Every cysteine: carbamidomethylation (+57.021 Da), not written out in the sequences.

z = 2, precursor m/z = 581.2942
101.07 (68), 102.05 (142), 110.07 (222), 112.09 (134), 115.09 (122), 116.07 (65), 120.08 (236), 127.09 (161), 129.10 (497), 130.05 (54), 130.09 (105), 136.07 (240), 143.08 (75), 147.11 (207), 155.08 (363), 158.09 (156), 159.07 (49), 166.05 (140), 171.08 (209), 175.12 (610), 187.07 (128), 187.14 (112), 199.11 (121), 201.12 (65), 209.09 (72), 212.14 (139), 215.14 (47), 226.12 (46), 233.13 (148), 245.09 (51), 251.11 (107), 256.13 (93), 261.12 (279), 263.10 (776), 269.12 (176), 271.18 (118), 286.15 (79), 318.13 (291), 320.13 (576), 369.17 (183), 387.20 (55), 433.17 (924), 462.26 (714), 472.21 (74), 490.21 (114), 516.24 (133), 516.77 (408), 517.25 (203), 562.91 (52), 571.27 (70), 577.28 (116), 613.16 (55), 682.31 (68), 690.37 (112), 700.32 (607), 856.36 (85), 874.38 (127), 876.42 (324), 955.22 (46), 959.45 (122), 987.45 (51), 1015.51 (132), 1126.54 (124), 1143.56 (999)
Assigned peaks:
175.12  y1 +R
462.26  y4 +SSL
577.28  y5 +D
690.37  y6 +L
876.42  y8 +GE
516.77  y9^2 +R
286.15  b2 +ER
472.21  b4 +GE
700.32  b6 +LD
874.38  b8 +SS
158.09  y1-NH3
271.18  y2-NH3
1015.51  y9-NH3
269.12  b2-NH3
682.31  b6-H2O
856.36  b8-H2O
102.05  a1
112.09  immonium R-NH3
Likeliest peptide: ERGELDSSLR
How sure: very high, 99%
Monoisotopic mass: 1160.5786 Da; Precursor mass error: -4.1 ppm; Matched intensity: 32%; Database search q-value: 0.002; Neutral mass: 1160.574 Da; Order not fixed by the main ion series: G3-E4

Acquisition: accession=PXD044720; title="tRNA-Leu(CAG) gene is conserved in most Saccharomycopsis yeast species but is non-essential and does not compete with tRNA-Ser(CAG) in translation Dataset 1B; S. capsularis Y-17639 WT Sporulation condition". Organism: Saccharomycopsis capsularis. For digestion, trypsin was used. The spectra were recorded on Q Exactive. Fragments with a clear isotope pattern were recalculated as singly charged ions.